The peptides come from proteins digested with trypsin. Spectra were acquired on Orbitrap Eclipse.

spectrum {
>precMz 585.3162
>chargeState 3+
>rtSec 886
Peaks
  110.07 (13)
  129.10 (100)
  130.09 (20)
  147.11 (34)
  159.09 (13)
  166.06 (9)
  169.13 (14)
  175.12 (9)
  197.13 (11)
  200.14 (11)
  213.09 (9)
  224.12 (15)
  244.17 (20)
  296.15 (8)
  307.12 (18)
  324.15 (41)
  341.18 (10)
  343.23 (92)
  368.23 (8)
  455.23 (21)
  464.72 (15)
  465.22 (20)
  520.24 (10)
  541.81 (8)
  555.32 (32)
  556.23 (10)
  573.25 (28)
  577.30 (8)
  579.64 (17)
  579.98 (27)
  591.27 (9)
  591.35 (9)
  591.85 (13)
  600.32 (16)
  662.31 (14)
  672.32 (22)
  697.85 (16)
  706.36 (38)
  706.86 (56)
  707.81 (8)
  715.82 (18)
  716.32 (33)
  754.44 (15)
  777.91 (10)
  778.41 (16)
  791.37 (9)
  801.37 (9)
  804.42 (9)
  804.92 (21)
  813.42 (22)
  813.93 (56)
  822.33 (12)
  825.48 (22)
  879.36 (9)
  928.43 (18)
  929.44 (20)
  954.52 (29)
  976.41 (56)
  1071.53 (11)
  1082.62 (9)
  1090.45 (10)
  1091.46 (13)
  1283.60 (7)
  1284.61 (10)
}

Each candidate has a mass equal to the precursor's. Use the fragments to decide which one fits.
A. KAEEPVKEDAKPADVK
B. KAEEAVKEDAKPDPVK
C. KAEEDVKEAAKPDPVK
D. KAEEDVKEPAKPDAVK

Which one? C, KAEEDVKEAAKPDPVK.

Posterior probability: 99%
Peak identities: y1 147.11, y3 343.23, y5 555.32, y7 754.44, y8 825.48, y9 954.52, y10 1082.62, y10^2 541.81, y11^2 591.35, y14^2 777.91, y15^2 813.42, b2 200.14, b5 573.25, b6 672.32, b10 1071.53, b11^2 600.32, b13^2 706.36, b15^2 804.42, y1-H2O 129.10, y1-NH3 130.09, y15-NH3^2 804.92, b5-NH3 556.23, b13-NH3^2 697.85, p-NH3^3 579.64, internal PV-CO 169.13, internal PV 197.13, internal PD 213.09, internal KPD 341.18, internal AAKP 368.23, p-NH3^3 iso1 579.98, b13^2 iso1 706.86, y14^2 iso1 778.41
Probably co-isolated: WHPDKNPGC[+57.0215]AGC[+57.0215]QAR, charge 3, m/z 585.26; its peaks: y1 175.12, b2 324.15, y5 591.27, y6 662.31, y7 822.33, y8 879.36, y9 976.41, y10 1090.45